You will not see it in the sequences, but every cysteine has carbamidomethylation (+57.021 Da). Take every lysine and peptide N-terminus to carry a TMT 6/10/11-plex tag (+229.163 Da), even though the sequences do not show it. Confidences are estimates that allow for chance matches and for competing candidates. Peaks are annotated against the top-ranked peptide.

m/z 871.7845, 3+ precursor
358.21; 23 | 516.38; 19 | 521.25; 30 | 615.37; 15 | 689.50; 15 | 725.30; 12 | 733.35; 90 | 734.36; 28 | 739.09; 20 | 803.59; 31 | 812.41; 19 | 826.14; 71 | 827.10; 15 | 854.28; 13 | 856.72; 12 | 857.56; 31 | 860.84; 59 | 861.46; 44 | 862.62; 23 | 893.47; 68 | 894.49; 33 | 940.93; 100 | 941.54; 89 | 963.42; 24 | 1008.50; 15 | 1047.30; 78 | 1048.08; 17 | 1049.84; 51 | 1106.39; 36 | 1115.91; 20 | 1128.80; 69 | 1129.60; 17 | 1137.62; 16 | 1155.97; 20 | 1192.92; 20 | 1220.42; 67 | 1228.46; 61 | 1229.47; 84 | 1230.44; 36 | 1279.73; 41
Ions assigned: 516.38 [y4+]; 893.47 [y7+]; 1008.50 [y8+]; 1137.62 [y9+]; 826.14 [y12++]; 940.93 [y14++]; 1047.30 [y16++]; 1128.80 [y17++]; 358.21 [b1+]; 521.25 [b2+]; 733.35 [b4+]; 963.42 [b6+]; 689.50 [b8++]; 739.09 [b9++]; 803.59 [b10++]; 860.84 [b11++]; 1049.84 [b14++]; 1106.39 [b15++]; 1155.97 [b16++]; 1220.42 [b17++]; 734.36 [b4+ isotope]; 894.49 [y7+ isotope]
Interpretation: QYPDTEGKVEDFTELVER (secure, 99%)
Elemental formula: C110[13C]8H183N25[15N]2O39
Precursor error: -2.3 ppm
Explained intensity: 63%
Bond coverage: 12 of 17
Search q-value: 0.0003
Cleavage: one end was not made by the enzyme
Order not shown by the fragments: P3-D4, T5-E6, G7-K8, F12-E14

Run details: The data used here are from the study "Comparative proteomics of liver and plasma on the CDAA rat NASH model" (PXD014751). Biological source: Rattus norvegicus. Sample conditions: strain: Han Wistar (RjHan:WI); time: 12 weeks on diet; diet: CDAA and CSAA animals mixed in one TMT plex. Cleavage enzyme: trypsin. Acquired on Orbitrap Fusion Lumos with CID. Fragments were measured at unit resolution, so match them within 0.5 m/z.